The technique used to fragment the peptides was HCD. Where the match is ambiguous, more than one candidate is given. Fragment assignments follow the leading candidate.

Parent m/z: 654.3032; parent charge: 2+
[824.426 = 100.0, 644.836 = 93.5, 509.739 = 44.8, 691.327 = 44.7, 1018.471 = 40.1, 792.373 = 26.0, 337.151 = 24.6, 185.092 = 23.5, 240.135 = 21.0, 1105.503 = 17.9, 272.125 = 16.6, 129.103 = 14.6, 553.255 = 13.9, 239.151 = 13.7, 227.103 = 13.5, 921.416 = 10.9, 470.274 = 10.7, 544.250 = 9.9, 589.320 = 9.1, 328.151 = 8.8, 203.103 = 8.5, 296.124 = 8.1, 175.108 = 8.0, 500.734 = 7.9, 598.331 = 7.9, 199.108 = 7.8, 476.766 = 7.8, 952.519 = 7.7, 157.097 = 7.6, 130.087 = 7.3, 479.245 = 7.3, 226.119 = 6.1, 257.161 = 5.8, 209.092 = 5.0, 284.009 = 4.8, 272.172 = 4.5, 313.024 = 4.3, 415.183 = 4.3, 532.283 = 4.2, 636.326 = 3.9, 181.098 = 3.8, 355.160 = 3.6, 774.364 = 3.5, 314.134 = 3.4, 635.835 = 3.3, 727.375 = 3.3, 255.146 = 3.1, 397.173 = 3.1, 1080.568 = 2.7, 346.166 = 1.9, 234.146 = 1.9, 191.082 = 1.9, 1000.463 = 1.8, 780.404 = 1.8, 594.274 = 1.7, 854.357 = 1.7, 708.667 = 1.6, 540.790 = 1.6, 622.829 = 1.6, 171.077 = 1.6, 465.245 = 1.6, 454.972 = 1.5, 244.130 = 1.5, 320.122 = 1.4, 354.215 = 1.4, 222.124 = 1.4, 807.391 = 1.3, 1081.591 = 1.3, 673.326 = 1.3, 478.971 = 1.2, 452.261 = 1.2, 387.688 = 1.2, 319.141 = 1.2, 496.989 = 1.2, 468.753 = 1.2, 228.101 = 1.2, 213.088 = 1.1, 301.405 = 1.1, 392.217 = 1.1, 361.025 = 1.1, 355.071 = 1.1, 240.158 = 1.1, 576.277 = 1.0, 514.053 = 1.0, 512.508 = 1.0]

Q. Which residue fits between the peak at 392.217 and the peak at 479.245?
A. A residue mass of 87.032, that of serine (S), matches the observed gap of 87.028.

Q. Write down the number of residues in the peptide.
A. 13 residues.

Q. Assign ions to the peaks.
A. {"y_2+": 234.146, "y_4+": 392.217, "y_5+": 479.245, "y_6+": 594.274, "y_7+": 691.327, "y_7++": 346.166, "y_8+": 792.373, "y_9+": 921.416, "y_10+": 1018.471, "y_10++": 509.739, "y_11+": 1105.503, "y_11++": 553.255, "b_2+": 203.103, "y_1-H2O+": 129.103, "y_1-NH3+": 130.087, "y_8-H2O+": 774.364, "y_8-H2O++": 387.688, "y_10-H2O+": 1000.463, "y_10-H2O++": 500.734, "y_11-H2O++": 544.250, "b_2-H2O+": 185.092, "b_3-H2O+": 272.125, "a_2+": 175.108, "int. SPE-H2O": 296.124, "int. SPE": 314.134, "int. PET": 328.151, "int. TSPE": 415.183}

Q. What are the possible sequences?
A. TTSPETPDSSASK (0.99)
Likely interfering peptide: EPQKPEQPTPR (2+), giving b_2+ 227.103, y_2+ 272.172, b_3+ 355.160, y_4+ 470.274, y_5+ 598.331, y_6+ 727.375, y_7+ 824.426, y_8+ 952.519